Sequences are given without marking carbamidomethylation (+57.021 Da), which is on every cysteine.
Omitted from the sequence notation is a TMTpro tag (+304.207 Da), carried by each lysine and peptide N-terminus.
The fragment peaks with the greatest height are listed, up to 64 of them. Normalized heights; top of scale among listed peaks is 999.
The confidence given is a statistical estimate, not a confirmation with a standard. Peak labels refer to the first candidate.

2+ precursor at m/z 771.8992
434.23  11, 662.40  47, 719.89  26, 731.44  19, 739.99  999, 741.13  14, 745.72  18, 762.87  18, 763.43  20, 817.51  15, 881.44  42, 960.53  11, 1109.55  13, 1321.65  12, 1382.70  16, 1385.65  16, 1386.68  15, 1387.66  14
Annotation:
b1: 434.23
b3: 662.40
y7: 881.44
b6: 960.53
ID: EIDNALNFM[Oxidation]R (confidence 90%)
Chemical formula: C60[13C]7H108N16[15N]2O21S; Calculated mass: 1541.7833 Da; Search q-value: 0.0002; From protein: Phospho-2-dehydro-3-deoxyheptonate aldolase (KY5_2099c, A0A291Q6K7); Protein positions: 245-254

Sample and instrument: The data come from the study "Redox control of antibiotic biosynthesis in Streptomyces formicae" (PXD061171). Sample species: Streptomyces formicae. Recorded for this sample: material: whole-cell biomass; medium: SFM agar; time: 5 days growth. The digesting enzyme was trypsin. Instrument and fragmentation method: Orbitrap Eclipse, CID. Expect fragment mass errors of up to 0.5 m/z.